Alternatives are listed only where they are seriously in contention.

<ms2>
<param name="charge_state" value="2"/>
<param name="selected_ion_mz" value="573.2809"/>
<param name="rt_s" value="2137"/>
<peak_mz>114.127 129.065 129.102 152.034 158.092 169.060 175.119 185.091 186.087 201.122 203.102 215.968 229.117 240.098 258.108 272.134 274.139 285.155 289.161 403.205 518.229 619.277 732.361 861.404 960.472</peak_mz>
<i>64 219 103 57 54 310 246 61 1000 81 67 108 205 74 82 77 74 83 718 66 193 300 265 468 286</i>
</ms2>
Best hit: GQVELTNN[Deamidated]NR - likely, 75%; else GQVELTN[Deamidated]NNR - unlikely, 20%
The doubt is over which residue is modified.
Source protein: MAM and LDL-receptor class A domain-containing protein 1 (MALRD1, A0A2B4S394)
Observed mass: 1144.547 Da
Peaks accounted for, assuming the first: 158.092 -> a2; 169.060 -> b2-NH3; 175.119 -> y1; 186.087 -> b2; 201.122 -> int. VE-CO; 229.117 -> int. VE; 272.134 -> y2-NH3; 285.155 -> b3; 289.161 -> y2; 518.229 -> y4; 619.277 -> y5; 732.361 -> y6; 861.404 -> y7; 960.472 -> y8

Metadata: The sample was prepared from Stylophora pistillata. Bleached skeletal powder cross-linked with BS3 (5 or 10 mM), decalcified in 0.5 M EDTA into soluble and insoluble fractions, SDS-PAGE stacked, in-gel trypsin digestion; C18 reversed-phase LC-MS/MS on Q Exactive HF, cross-link search. Recorded for this sample: material: skeleton (cleaned skeletal powder); treatment: BS3 cross-linking; extract: EDTA-soluble skeletal organic matrix. The digesting enzyme was trypsin. The instrument was Q Exactive HF.